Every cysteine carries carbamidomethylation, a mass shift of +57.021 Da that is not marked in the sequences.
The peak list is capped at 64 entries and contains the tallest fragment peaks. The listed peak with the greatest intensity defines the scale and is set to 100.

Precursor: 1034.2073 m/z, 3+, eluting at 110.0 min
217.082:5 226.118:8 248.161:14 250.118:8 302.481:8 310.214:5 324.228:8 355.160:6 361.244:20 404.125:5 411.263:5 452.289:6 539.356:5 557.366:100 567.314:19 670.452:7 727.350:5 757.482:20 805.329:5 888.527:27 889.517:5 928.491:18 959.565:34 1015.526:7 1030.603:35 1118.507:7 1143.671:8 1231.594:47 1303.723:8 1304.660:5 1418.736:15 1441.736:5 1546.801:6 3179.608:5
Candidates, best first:
- SESPQEFKGQIPLLQDCLAAMSIPVLTK	99%
Modified residues: only the fixed ones
Theoretical neutral mass: 3099.5984 Da
Mass error: +0.5 ppm
Bond coverage: 17 of 27
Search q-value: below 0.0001
Order not fixed by the main ion series: S1-E2, S3-F7, K8-Q10, P12-L13, P24-V25, T27-K28
What each peak is: b2 217.082 | int(PQ) 226.118 | y2 248.161 | int(IPV) 310.214 | int(IPL) 324.228 | int(PQE) 355.160 | y3 361.244 | int(QDC) 404.125 | int(PVLT) 411.263 | int(QIPL) 452.289 | y5-H2O 539.356 | y5 557.366 | int(PLLQD) 567.314 | y6 670.452 | int(PLLQDC) 727.350 | y7 757.482 | b7 805.329 | y8 888.527 | y9 959.565 | y10 1030.603 | b10 1118.507 | y11 1143.671 | b11 1231.594 | y12 1303.723 | y13 1418.736 | b13 1441.736 | y14 1546.801

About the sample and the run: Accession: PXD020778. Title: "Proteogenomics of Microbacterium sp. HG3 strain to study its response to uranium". The analysed material came from Microbacterium sp. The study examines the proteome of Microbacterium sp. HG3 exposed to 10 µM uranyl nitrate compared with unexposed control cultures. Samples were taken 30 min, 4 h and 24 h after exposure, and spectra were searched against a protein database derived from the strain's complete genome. Sample conditions: strain: HG3. Enzyme used for proteolysis: trypsin. Run on Q Exactive HF.